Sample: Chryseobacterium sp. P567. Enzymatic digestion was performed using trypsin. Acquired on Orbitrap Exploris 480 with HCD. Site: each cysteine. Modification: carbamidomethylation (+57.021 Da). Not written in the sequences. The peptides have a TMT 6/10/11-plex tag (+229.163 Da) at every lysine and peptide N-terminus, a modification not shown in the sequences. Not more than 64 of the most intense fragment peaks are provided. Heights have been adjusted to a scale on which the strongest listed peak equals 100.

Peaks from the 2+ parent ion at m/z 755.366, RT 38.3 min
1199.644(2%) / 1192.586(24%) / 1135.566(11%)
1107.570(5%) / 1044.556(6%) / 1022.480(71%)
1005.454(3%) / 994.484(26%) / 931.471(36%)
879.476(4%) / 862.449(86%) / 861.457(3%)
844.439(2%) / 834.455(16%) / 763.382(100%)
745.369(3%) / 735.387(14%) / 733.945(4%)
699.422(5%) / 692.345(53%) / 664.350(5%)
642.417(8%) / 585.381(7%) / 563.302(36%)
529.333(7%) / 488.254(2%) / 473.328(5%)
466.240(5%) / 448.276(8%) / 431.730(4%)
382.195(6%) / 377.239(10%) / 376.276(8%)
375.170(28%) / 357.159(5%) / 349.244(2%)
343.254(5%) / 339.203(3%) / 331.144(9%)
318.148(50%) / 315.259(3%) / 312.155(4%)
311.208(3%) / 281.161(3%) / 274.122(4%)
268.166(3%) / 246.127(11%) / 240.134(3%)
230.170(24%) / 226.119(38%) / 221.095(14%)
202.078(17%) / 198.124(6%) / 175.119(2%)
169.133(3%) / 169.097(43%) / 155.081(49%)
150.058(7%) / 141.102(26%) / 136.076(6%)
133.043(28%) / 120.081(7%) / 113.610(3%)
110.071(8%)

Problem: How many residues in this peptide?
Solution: Number of residues: 12.

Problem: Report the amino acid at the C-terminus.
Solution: Methionine, M.

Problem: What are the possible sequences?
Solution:
  FADEAVCIGPAM - 0.99

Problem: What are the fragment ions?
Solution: y1 (150.06), y2 (221.10), y3 (318.15), y4 (375.17), y5 (488.25), b1 (377.24), b2 (448.28), b3 (563.30), b4 (692.35), b5 (763.38), b6 (862.45), b7 (1022.48), b8 (1135.57), b9 (1192.59), y4-H2O (357.16), b5-H2O (745.37), b6-H2O (844.44), a1 (349.24), a4 (664.35), a5 (735.39), a6 (834.46), a7 (994.48), a8 (1107.57), int(PA-CO) (141.10), int(GP) (155.08), int(PA) (169.10), int(GPA) (226.12), int(CI-CO) (246.13), int(IGP) (268.17), int(CI) (274.12), int(AVC) (331.14), int(IGPA) (339.20), Imm-F (120.08), Imm-C(cam) (133.04), intact tag (230.17)

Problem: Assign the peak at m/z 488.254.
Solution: The peak at m/z 488.254 is y5: the last 5 residues (IGPAM), charge 1+.